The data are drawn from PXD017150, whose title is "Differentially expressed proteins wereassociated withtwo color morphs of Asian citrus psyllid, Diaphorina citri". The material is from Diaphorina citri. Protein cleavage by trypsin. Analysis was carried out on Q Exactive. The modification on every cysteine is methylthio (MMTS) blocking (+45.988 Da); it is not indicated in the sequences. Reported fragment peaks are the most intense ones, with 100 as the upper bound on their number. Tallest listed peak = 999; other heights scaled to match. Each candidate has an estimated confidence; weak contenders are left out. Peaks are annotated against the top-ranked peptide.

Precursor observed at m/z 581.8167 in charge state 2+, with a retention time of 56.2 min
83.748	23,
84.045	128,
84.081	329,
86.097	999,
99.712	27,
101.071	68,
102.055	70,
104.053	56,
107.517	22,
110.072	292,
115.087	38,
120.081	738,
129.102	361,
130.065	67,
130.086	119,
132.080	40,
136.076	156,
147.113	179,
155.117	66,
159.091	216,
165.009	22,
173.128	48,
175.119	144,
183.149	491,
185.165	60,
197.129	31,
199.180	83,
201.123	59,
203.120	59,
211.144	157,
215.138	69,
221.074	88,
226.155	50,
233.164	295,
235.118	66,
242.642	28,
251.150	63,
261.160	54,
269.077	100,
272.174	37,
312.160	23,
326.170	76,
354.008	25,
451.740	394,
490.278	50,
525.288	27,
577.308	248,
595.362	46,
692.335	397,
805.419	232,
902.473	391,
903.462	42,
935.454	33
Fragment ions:
- y1 +R, 175.119
- y4 +PFA, 490.278
- y5 +S, 577.308
- y6 +D, 692.335
- y7 +L, 805.419
- y8 +P, 902.473
- y8²⁺, 451.740
- b2 +FL, 261.160
- a2, 233.164
- internal LP-CO, 183.149
- internal LP, 211.144
- internal PLD, 326.170
- L/I immonium, 86.097
- F immonium, 120.081
Best hit: FLPLDSPFAR, firm
Calculated mass: 1161.6182 Da; Intensity explained: 58%; Cleavages seen: 6 of 9; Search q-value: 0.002; Precursor neutral mass: 1161.619 Da; Order not shown by the fragments: F1-L2, P7-A9